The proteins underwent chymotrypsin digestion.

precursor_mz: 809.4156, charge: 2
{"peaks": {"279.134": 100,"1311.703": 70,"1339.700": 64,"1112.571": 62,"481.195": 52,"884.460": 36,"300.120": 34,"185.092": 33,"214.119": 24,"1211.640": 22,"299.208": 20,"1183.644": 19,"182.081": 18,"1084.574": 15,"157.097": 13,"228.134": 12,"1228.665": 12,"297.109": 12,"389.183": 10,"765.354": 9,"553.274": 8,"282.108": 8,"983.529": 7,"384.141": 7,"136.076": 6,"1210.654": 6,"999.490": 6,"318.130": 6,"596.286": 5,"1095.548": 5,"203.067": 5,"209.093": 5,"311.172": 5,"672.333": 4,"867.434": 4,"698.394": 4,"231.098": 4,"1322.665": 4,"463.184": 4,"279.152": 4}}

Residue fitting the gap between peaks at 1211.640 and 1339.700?
The gap equals 128.060 and corresponds to glutamine (Q), which has a residue mass of 128.059.

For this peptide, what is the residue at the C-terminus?
Tyrosine (Y)

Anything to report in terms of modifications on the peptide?
Modifications to report: none.

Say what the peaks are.
imm(Y)	136.076
y(1)	182.081
NV internal	214.119
b(2)	228.134
y(2)	279.134
y(3)-18	389.183
b(6)	698.394
b(8)-17	867.434
b(8)	884.460
b(9)	983.529
a(10)	1084.574
b(10)-17	1095.548
b(10)	1112.571
a(11)	1183.644
b(11)	1211.640
a(12)	1311.703
b(12)-17	1322.665
b(12)	1339.700

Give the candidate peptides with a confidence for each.
INNVTRADVEVQPY [high]

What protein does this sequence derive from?
Nucleolar GTP-binding protein 1 (nog-1, O44411), residues 186 to 199.